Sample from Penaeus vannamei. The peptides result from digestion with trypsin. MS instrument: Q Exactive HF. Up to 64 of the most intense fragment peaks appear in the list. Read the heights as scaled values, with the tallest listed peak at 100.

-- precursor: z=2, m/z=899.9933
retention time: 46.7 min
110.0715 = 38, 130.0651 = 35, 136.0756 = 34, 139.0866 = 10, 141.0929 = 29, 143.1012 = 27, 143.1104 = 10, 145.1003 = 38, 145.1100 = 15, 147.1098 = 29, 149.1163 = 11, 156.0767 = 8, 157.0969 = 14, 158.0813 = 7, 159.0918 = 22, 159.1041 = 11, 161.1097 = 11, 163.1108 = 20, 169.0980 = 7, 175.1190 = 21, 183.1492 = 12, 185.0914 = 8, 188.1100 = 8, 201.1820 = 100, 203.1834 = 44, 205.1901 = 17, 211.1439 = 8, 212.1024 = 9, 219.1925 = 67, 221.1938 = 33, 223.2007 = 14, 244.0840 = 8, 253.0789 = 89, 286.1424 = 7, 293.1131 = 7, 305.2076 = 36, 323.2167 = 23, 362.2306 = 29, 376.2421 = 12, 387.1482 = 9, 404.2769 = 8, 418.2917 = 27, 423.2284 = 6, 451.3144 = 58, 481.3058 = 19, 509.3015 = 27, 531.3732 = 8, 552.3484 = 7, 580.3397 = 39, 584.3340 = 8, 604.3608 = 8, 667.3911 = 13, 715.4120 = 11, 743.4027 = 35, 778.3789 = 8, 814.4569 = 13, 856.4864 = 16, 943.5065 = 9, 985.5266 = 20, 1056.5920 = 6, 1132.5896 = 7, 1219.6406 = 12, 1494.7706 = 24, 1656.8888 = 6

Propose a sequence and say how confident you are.
[iTRAQ8plex]-GFAYIEFSEK[iTRAQ8plex] (prob. 99%)

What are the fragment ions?
136.0756: imm. Y, 362.2306: b_1, 451.3144: y_1, 481.3058: a_2, 509.3015: b_2, 552.3484: a_3, 580.3397: b_3, 667.3911: y_3, 743.4027: b_4, 814.4569: y_4, 856.4864: b_5, 943.5065: y_5, 985.5266: b_6, 1056.5920: y_6, 1132.5896: b_7, 1219.6406: b_8

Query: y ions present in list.
y1, y3, y4, y5 and y6.

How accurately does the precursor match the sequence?
The error is -2.3 ppm relative to the theoretical m/z of 899.9954.

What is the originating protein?
RRM domain-containing protein (C7M84_023925, A0A3R7MIW3), residues 141 to 150.